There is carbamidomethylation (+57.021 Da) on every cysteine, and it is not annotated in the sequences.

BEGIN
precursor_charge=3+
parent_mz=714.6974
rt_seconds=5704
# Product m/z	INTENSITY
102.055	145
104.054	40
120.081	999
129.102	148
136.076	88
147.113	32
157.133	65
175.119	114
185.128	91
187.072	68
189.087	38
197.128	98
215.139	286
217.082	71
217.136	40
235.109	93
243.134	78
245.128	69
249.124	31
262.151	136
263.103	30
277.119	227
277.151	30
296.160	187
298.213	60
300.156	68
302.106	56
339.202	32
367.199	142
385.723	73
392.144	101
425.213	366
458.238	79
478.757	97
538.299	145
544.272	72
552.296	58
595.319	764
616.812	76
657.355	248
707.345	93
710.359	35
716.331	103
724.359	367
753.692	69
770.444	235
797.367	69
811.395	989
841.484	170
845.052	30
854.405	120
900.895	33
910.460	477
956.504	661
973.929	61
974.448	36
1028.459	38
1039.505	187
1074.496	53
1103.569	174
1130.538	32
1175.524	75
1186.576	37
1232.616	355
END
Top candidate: KGTGEALLADFEVSEGIYSR
Conf.: near certain
Close rivals: nothing close
PTMs: none; Chemical formula: C94H148N24O33; Theoretical neutral mass: 2141.0641 Da; Mass error: +2.9 ppm; Explained intensity: 80%; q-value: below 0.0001; Order not fixed by the main ion series: K1-A6
Fragment matches: immonium E 102.055, immonium F 120.081, immonium Y 136.076, internal-AL-CO 157.133, y(1) 175.119, internal-AL 185.128, internal-GE 187.072, internal-SE-CO 189.087, internal-SE 217.082, internal-DF-CO 235.109, y(2)-NH3 245.128, internal-FE-CO 249.124, y(2) 262.151, internal-DF 263.103, internal-FE 277.119, internal-ALL 298.213, internal-LAD 300.156, b(8)²⁺ 385.723, internal-DFE 392.144, y(3) 425.213, b(10)²⁺ 478.757, y(4) 538.299, b(6) 544.272, b(11)²⁺ 552.296, y(5) 595.319, b(12)²⁺ 616.812, b(7) 657.355, y(6)-NH3 707.345, y(6) 724.359, b(8) 770.444, y(7) 811.395, b(9) 841.484, y(8) 910.460, b(10) 956.504, y(9) 1039.505, b(11) 1103.569, y(10) 1186.576, b(12) 1232.616

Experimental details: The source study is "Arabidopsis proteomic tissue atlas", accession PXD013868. Derived from Arabidopsis thaliana. Sample conditions: strain: Columbia-0; genotype: wild type. Digestion was done with trypsin. Fragmentation by HCD; spectra measured on Q Exactive HF.